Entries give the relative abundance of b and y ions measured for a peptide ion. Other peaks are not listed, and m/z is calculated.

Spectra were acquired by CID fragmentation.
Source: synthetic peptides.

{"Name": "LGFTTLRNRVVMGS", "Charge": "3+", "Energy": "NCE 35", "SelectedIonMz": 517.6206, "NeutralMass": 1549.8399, "peaks": [
  {"mz": 163.071, "I": 3, "ion": "y2"},
  {"mz": 171.113, "I": 9, "ion": "b2"},
  {"mz": 294.112, "I": 4, "ion": "y3"},
  {"mz": 318.181, "I": 4, "ion": "b3"},
  {"mz": 381.700, "I": 2, "ion": "y7^2"},
  {"mz": 393.180, "I": 2, "ion": "y4"},
  {"mz": 395.235, "I": 4, "ion": "b7^2"},
  {"mz": 419.229, "I": 2, "ion": "b4"},
  {"mz": 452.256, "I": 2, "ion": "b8^2"},
  {"mz": 459.751, "I": 4, "ion": "y8^2"},
  {"mz": 492.249, "I": 4, "ion": "y5"},
  {"mz": 520.277, "I": 1, "ion": "b5"},
  {"mz": 530.307, "I": 2, "ion": "b9^2"},
  {"mz": 566.816, "I": 18, "ion": "y10^2"},
  {"mz": 579.841, "I": 4, "ion": "b10^2"},
  {"mz": 617.340, "I": 31, "ion": "y11^2"},
  {"mz": 629.375, "I": 25, "ion": "b11^2"},
  {"mz": 633.361, "I": 1, "ion": "b6"},
  {"mz": 648.350, "I": 4, "ion": "y6"},
  {"mz": 690.874, "I": 86, "ion": "y12^2"},
  {"mz": 694.895, "I": 100, "ion": "b12^2"},
  {"mz": 719.385, "I": 93, "ion": "y13^2"},
  {"mz": 723.406, "I": 62, "ion": "b13^2"},
  {"mz": 762.393, "I": 2, "ion": "y7"},
  {"mz": 789.462, "I": 1, "ion": "b7"},
  {"mz": 903.505, "I": 1, "ion": "b8"},
  {"mz": 918.494, "I": 1, "ion": "y8"},
  {"mz": 1059.606, "I": 1, "ion": "b9"}
]}

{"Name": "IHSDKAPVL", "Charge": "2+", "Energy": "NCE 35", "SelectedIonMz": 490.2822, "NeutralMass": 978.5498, "peaks": [
  {"mz": 227.108, "I": 1, "ion": "b4^2"},
  {"mz": 231.170, "I": 1, "ion": "y2"},
  {"mz": 251.150, "I": 62, "ion": "b2"},
  {"mz": 264.181, "I": 1, "ion": "y5^2"},
  {"mz": 291.156, "I": 1, "ion": "b5^2"},
  {"mz": 321.695, "I": 1, "ion": "y6^2"},
  {"mz": 326.674, "I": 1, "ion": "b6^2"},
  {"mz": 328.223, "I": 10, "ion": "y3"},
  {"mz": 338.182, "I": 4, "ion": "b3"},
  {"mz": 365.211, "I": 1, "ion": "y7^2"},
  {"mz": 375.201, "I": 6, "ion": "b7^2"},
  {"mz": 399.260, "I": 5, "ion": "y4"},
  {"mz": 424.735, "I": 100, "ion": "b8^2"},
  {"mz": 433.740, "I": 65, "ion": "y8^2"},
  {"mz": 453.209, "I": 2, "ion": "b4"},
  {"mz": 527.355, "I": 2, "ion": "y5"},
  {"mz": 581.304, "I": 3, "ion": "b5"},
  {"mz": 642.382, "I": 7, "ion": "y6"},
  {"mz": 652.341, "I": 10, "ion": "b6"},
  {"mz": 729.414, "I": 97, "ion": "y7"},
  {"mz": 749.394, "I": 1, "ion": "b7"},
  {"mz": 848.462, "I": 6, "ion": "b8"},
  {"mz": 866.473, "I": 1, "ion": "y8"}
]}

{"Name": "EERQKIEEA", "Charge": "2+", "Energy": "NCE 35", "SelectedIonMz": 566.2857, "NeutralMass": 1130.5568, "peaks": [
  {"mz": 219.098, "I": 8, "ion": "y2"},
  {"mz": 259.092, "I": 14, "ion": "b2"},
  {"mz": 348.140, "I": 17, "ion": "y3"},
  {"mz": 392.719, "I": 19, "ion": "b6^2"},
  {"mz": 415.194, "I": 17, "ion": "b3"},
  {"mz": 437.243, "I": 83, "ion": "y7^2"},
  {"mz": 457.241, "I": 59, "ion": "b7^2"},
  {"mz": 461.224, "I": 14, "ion": "y4"},
  {"mz": 501.764, "I": 97, "ion": "y8^2"},
  {"mz": 521.762, "I": 100, "ion": "b8^2"},
  {"mz": 543.252, "I": 42, "ion": "b4"},
  {"mz": 671.347, "I": 37, "ion": "b5"},
  {"mz": 717.378, "I": 4, "ion": "y6"},
  {"mz": 784.431, "I": 74, "ion": "b6"},
  {"mz": 873.479, "I": 11, "ion": "y7"},
  {"mz": 913.474, "I": 54, "ion": "b7"}
]}

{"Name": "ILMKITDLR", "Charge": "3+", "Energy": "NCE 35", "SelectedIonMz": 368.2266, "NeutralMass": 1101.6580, "peaks": [
  {"mz": 175.119, "I": 1, "ion": "y1"},
  {"mz": 202.119, "I": 1, "ion": "y3^2"},
  {"mz": 227.175, "I": 20, "ion": "b2"},
  {"mz": 243.659, "I": 1, "ion": "b4^2"},
  {"mz": 252.642, "I": 1, "ion": "y4^2"},
  {"mz": 288.203, "I": 21, "ion": "y2"},
  {"mz": 300.201, "I": 1, "ion": "b5^2"},
  {"mz": 309.184, "I": 1, "ion": "y5^2"},
  {"mz": 350.725, "I": 2, "ion": "b6^2"},
  {"mz": 373.232, "I": 2, "ion": "y6^2"},
  {"mz": 403.230, "I": 2, "ion": "y3"},
  {"mz": 408.238, "I": 3, "ion": "b7^2"},
  {"mz": 438.752, "I": 100, "ion": "y7^2"},
  {"mz": 464.780, "I": 1, "ion": "b8^2"},
  {"mz": 486.311, "I": 2, "ion": "b4"},
  {"mz": 495.294, "I": 72, "ion": "y8^2"},
  {"mz": 504.278, "I": 4, "ion": "y4"},
  {"mz": 599.395, "I": 1, "ion": "b5"},
  {"mz": 617.362, "I": 8, "ion": "y5"},
  {"mz": 700.443, "I": 1, "ion": "b6"},
  {"mz": 745.457, "I": 1, "ion": "y6"},
  {"mz": 876.497, "I": 1, "ion": "y7"}
]}

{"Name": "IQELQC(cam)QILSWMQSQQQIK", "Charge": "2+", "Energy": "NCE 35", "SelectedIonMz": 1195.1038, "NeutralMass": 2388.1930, "peaks": [
  {"mz": 371.193, "I": 5, "ion": "b3"},
  {"mz": 388.255, "I": 2, "ion": "y3"},
  {"mz": 484.277, "I": 3, "ion": "b4"},
  {"mz": 516.314, "I": 7, "ion": "y4"},
  {"mz": 612.335, "I": 4, "ion": "b5"},
  {"mz": 632.311, "I": 1, "ion": "y10^2"},
  {"mz": 644.373, "I": 7, "ion": "y5"},
  {"mz": 731.405, "I": 28, "ion": "y6"},
  {"mz": 745.395, "I": 1, "ion": "y12^2"},
  {"mz": 772.366, "I": 6, "ion": "b6"},
  {"mz": 809.424, "I": 1, "ion": "y13^2"},
  {"mz": 859.463, "I": 24, "ion": "y7"},
  {"mz": 889.440, "I": 1, "ion": "y14^2"},
  {"mz": 900.424, "I": 7, "ion": "b7"},
  {"mz": 953.469, "I": 3, "ion": "y15^2"},
  {"mz": 990.504, "I": 63, "ion": "y8"},
  {"mz": 1010.011, "I": 3, "ion": "y16^2"},
  {"mz": 1013.508, "I": 25, "ion": "b8"},
  {"mz": 1074.532, "I": 5, "ion": "y17^2"},
  {"mz": 1126.593, "I": 31, "ion": "b9"},
  {"mz": 1138.562, "I": 2, "ion": "y18^2"},
  {"mz": 1176.583, "I": 43, "ion": "y9"},
  {"mz": 1213.625, "I": 6, "ion": "b10"},
  {"mz": 1263.615, "I": 100, "ion": "y10"},
  {"mz": 1376.699, "I": 58, "ion": "y11"},
  {"mz": 1399.704, "I": 14, "ion": "b11"},
  {"mz": 1489.783, "I": 15, "ion": "y12"},
  {"mz": 1530.744, "I": 9, "ion": "b12"},
  {"mz": 1617.842, "I": 9, "ion": "y13"},
  {"mz": 1658.803, "I": 9, "ion": "b13"},
  {"mz": 1745.835, "I": 2, "ion": "b14"},
  {"mz": 1777.872, "I": 12, "ion": "y14"},
  {"mz": 1873.894, "I": 3, "ion": "b15"},
  {"mz": 1905.931, "I": 4, "ion": "y15"}
]}

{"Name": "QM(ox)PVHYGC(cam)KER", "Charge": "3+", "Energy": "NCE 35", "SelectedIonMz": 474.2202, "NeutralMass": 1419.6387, "peaks": [
  {"mz": 175.119, "I": 6, "ion": "y1"},
  {"mz": 276.101, "I": 8, "ion": "b2"},
  {"mz": 304.162, "I": 2, "ion": "y2"},
  {"mz": 305.144, "I": 1, "ion": "b5^2"},
  {"mz": 325.158, "I": 3, "ion": "y5^2"},
  {"mz": 373.154, "I": 1, "ion": "b3"},
  {"mz": 386.676, "I": 1, "ion": "b6^2"},
  {"mz": 406.690, "I": 35, "ion": "y6^2"},
  {"mz": 415.187, "I": 1, "ion": "b7^2"},
  {"mz": 432.257, "I": 4, "ion": "y3"},
  {"mz": 472.222, "I": 1, "ion": "b4"},
  {"mz": 475.219, "I": 11, "ion": "y7^2"},
  {"mz": 495.202, "I": 1, "ion": "b8^2"},
  {"mz": 524.753, "I": 2, "ion": "y8^2"},
  {"mz": 559.250, "I": 1, "ion": "b9^2"},
  {"mz": 573.280, "I": 100, "ion": "y9^2"},
  {"mz": 592.287, "I": 8, "ion": "y4"},
  {"mz": 609.281, "I": 3, "ion": "b5"},
  {"mz": 623.771, "I": 7, "ion": "b10^2"},
  {"mz": 649.309, "I": 8, "ion": "y5"},
  {"mz": 772.345, "I": 1, "ion": "b6"},
  {"mz": 812.372, "I": 6, "ion": "y6"},
  {"mz": 949.431, "I": 1, "ion": "y7"},
  {"mz": 1117.492, "I": 1, "ion": "b9"},
  {"mz": 1246.534, "I": 1, "ion": "b10"}
]}

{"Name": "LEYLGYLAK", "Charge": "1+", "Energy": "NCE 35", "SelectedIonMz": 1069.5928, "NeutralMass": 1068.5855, "peaks": [
  {"mz": 331.234, "I": 10, "ion": "y3"},
  {"mz": 406.197, "I": 13, "ion": "b3"},
  {"mz": 494.297, "I": 18, "ion": "y4"},
  {"mz": 519.281, "I": 6, "ion": "b4"},
  {"mz": 551.319, "I": 43, "ion": "y5"},
  {"mz": 576.303, "I": 13, "ion": "b5"},
  {"mz": 664.403, "I": 32, "ion": "y6"},
  {"mz": 739.366, "I": 61, "ion": "b6"},
  {"mz": 827.466, "I": 100, "ion": "y7"},
  {"mz": 852.450, "I": 35, "ion": "b7"},
  {"mz": 923.487, "I": 29, "ion": "b8"},
  {"mz": 956.509, "I": 5, "ion": "y8"}
]}

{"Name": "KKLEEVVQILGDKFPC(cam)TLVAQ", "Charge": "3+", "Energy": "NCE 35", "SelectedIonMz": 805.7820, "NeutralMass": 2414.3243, "peaks": [
  {"mz": 250.166, "I": 1, "ion": "b4^2"},
  {"mz": 257.197, "I": 1, "ion": "b2"},
  {"mz": 317.182, "I": 1, "ion": "y3"},
  {"mz": 364.221, "I": 1, "ion": "b6^2"},
  {"mz": 370.281, "I": 1, "ion": "b3"},
  {"mz": 413.755, "I": 1, "ion": "b7^2"},
  {"mz": 430.266, "I": 1, "ion": "y4"},
  {"mz": 477.785, "I": 1, "ion": "b8^2"},
  {"mz": 499.324, "I": 1, "ion": "b4"},
  {"mz": 531.314, "I": 1, "ion": "y5"},
  {"mz": 532.284, "I": 1, "ion": "y9^2"},
  {"mz": 534.327, "I": 4, "ion": "b9^2"},
  {"mz": 589.797, "I": 1, "ion": "y10^2"},
  {"mz": 590.869, "I": 12, "ion": "b10^2"},
  {"mz": 618.308, "I": 1, "ion": "y11^2"},
  {"mz": 628.366, "I": 1, "ion": "b5"},
  {"mz": 676.893, "I": 5, "ion": "b12^2"},
  {"mz": 691.344, "I": 8, "ion": "y6"},
  {"mz": 727.435, "I": 7, "ion": "b6"},
  {"mz": 731.392, "I": 1, "ion": "y13^2"},
  {"mz": 740.940, "I": 10, "ion": "b13^2"},
  {"mz": 788.397, "I": 17, "ion": "y7"},
  {"mz": 795.421, "I": 1, "ion": "y14^2"},
  {"mz": 814.475, "I": 16, "ion": "b14^2"},
  {"mz": 826.503, "I": 2, "ion": "b7"},
  {"mz": 863.001, "I": 2, "ion": "b15^2"},
  {"mz": 894.490, "I": 1, "ion": "y16^2"},
  {"mz": 935.466, "I": 4, "ion": "y8"},
  {"mz": 943.016, "I": 3, "ion": "b16^2"},
  {"mz": 954.562, "I": 2, "ion": "b8"},
  {"mz": 993.540, "I": 8, "ion": "b17^2"},
  {"mz": 1023.532, "I": 1, "ion": "y18^2"},
  {"mz": 1050.082, "I": 40, "ion": "b18^2"},
  {"mz": 1063.560, "I": 1, "ion": "y9"},
  {"mz": 1067.646, "I": 2, "ion": "b9"},
  {"mz": 1099.616, "I": 100, "ion": "b19^2"},
  {"mz": 1135.135, "I": 60, "ion": "b20^2"},
  {"mz": 1144.122, "I": 2, "ion": "y20^2"},
  {"mz": 1178.587, "I": 1, "ion": "y10"},
  {"mz": 1180.730, "I": 2, "ion": "b10"},
  {"mz": 1235.609, "I": 4, "ion": "y11"},
  {"mz": 1237.751, "I": 1, "ion": "b11"},
  {"mz": 1348.693, "I": 1, "ion": "y12"},
  {"mz": 1352.778, "I": 1, "ion": "b12"},
  {"mz": 1461.777, "I": 1, "ion": "y13"},
  {"mz": 1480.873, "I": 1, "ion": "b13"},
  {"mz": 1627.942, "I": 1, "ion": "b14"}
]}